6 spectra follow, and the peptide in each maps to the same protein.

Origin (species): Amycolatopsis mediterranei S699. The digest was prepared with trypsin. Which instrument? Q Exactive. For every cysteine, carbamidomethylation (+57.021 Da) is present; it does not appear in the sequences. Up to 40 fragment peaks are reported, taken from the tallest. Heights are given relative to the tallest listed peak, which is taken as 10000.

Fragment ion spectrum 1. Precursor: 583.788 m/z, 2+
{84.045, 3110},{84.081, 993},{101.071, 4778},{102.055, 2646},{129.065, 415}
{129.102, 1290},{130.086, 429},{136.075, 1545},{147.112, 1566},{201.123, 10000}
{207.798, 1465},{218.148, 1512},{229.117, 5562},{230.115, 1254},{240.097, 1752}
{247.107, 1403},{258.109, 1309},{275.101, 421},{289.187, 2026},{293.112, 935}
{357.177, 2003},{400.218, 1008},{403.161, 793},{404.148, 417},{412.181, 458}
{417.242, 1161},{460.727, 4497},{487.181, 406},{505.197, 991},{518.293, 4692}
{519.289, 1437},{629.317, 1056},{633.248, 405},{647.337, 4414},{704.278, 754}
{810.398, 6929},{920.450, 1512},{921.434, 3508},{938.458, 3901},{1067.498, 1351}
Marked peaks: y1 = 147.11, y2 = 218.15, y3 = 289.19, y4 = 417.24, y5 = 518.29, y6 = 647.34, y7 = 810.40, y8 = 938.46, y9 = 1067.50, b2 = 229.12, b3 = 357.18, y1-H2O = 129.10, y1-NH3 = 130.09, y4-NH3 = 400.22, y6-H2O = 629.32, y8-H2O = 920.45, y8-NH3 = 921.43, y8-H2O++ = 460.73, a2 = 201.12, int(TQ) = 230.12, int(EQ-H2O) = 240.10, int(EQ) = 258.11, int(YE-H2O) = 275.10, int(YE) = 293.11, imm(E-H2O) = 84.05, imm(K-NH3) = 84.08, imm(Q) = 101.07, imm(E) = 102.06, imm(Y) = 136.08
Interpretation: VEQYETQAAK (very strong)

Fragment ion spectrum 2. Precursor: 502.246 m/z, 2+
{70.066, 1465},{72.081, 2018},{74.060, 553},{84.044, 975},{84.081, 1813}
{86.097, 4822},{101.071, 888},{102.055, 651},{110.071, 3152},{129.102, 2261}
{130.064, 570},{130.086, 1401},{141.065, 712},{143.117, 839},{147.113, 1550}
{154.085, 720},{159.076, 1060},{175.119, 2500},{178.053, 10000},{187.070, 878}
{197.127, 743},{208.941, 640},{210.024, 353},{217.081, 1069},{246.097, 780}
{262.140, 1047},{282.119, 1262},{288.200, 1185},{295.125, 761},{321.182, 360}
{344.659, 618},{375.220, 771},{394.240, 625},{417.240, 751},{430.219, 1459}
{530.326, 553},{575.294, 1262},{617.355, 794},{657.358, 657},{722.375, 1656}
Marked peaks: y1 = 147.11, y2 = 262.14, y3 = 375.22, y5 = 575.29, y6 = 722.38, y7++ = 430.22, b3 = 282.12, y1-H2O = 129.10, y1-NH3 = 130.09, imm(E-H2O) = 84.04, imm(K-NH3) = 84.08, imm(L/I) = 86.10, imm(E) = 102.06, imm(H) = 110.07
Interpretation: GSHFAELDK (very strong)

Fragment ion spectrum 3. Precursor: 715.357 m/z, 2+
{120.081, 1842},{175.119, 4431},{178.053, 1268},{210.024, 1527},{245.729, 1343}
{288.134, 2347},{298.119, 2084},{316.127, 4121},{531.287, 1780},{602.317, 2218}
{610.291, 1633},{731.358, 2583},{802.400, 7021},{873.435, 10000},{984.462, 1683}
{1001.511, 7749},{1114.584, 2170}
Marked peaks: y1 = 175.12, y5 = 531.29, y6 = 602.32, y7 = 731.36, y8 = 802.40, y9 = 873.44, y10 = 1001.51, y11 = 1114.58, b2 = 316.13, y10-NH3 = 984.46, b2-H2O = 298.12, b5-H2O = 610.29, a2 = 288.13
Interpretation: EWLQAAEAAVADR (very strong)

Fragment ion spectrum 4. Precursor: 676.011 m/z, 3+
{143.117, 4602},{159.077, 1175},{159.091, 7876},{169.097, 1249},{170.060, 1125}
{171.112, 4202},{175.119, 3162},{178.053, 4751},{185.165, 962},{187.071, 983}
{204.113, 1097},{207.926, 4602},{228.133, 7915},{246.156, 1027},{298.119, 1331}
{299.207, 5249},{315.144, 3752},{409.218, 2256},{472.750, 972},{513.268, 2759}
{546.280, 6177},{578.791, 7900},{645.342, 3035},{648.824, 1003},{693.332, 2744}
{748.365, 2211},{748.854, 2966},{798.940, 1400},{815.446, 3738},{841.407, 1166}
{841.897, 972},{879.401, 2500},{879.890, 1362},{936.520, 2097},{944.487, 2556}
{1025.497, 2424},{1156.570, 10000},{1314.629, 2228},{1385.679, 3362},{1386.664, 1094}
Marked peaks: y1 = 175.12, y2 = 246.16, y3 = 409.22, y4 = 546.28, y5 = 645.34, y7 = 815.45, y8 = 944.49, y8++ = 472.75, y10 = 1156.57, y10++ = 578.79, y12 = 1314.63, y13 = 1385.68, y13++ = 693.33, b2 = 171.11, b3 = 228.13, y12-H2O++ = 648.82, y14-H2O++ = 748.37, y14-NH3++ = 748.85, y15-H2O++ = 841.41, y15-NH3++ = 841.90, a2 = 143.12, int(GT) = 159.08, int(EG) = 187.07, int(WQ) = 315.14, imm(W) = 159.09
Interpretation: AVGVWQAGTPDEGLVHYAR (very strong)

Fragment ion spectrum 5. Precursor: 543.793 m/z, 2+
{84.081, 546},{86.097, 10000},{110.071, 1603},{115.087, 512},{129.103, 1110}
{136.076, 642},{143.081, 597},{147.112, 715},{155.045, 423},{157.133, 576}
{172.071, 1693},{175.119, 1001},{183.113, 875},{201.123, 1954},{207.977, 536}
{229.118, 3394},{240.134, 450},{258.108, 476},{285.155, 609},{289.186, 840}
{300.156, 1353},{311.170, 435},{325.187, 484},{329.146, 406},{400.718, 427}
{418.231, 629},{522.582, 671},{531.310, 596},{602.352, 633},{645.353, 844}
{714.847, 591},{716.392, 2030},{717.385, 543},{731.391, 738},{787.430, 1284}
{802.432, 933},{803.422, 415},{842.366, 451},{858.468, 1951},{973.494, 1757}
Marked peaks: y1 = 147.11, y3 = 289.19, y4 = 418.23, y5 = 531.31, y6 = 645.35, y7 = 716.39, y8 = 787.43, y9 = 858.47, y10 = 973.49, b2 = 229.12, b3 = 300.16, y1-H2O = 129.10, a2 = 201.12, int(AA-CO) = 115.09, int(AA) = 143.08, int(DAA) = 258.11, int(DAAA) = 329.15, imm(K-NH3) = 84.08, imm(L/I) = 86.10
Interpretation: IDAAANLEAAK (very strong)

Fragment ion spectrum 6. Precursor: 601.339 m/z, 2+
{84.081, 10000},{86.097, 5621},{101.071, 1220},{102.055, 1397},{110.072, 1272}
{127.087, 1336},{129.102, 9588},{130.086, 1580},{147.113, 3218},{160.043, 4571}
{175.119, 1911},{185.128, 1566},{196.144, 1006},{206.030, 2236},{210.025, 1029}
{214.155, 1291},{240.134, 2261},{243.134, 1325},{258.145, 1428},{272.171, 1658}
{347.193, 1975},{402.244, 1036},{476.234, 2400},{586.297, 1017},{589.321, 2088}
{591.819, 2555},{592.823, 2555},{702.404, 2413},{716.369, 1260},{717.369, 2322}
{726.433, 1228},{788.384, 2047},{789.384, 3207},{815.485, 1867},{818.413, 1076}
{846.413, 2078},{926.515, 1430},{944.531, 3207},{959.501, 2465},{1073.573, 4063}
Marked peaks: y1 = 147.11, y3 = 347.19, y4 = 476.23, y5 = 589.32, y6 = 702.40, y7 = 815.49, y8 = 944.53, y9 = 1073.57, b2 = 258.15, b6 = 726.43, b8 = 926.52, y1-H2O = 129.10, y1-NH3 = 130.09, b2-H2O = 240.13, p-NH3++ = 592.82, imm(K-NH3) = 84.08, imm(L/I) = 86.10, imm(E) = 102.06
Interpretation: KEELLIEAEK (very strong)

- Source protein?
  DNA repair ATPase (RAM_12125, A0A9R0NUP5).

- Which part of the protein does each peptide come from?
  AVGVWQAGTPDEGLVHYAR (58-76), GSHFAELDK (219-227), KEELLIEAEK (313-322), IDAAANLEAAK (323-333), VEQYETQAAK (394-403), EWLQAAEAAVADR (425-437).

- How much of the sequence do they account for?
  The peptides include 72 of the 437 residues of the protein (16%).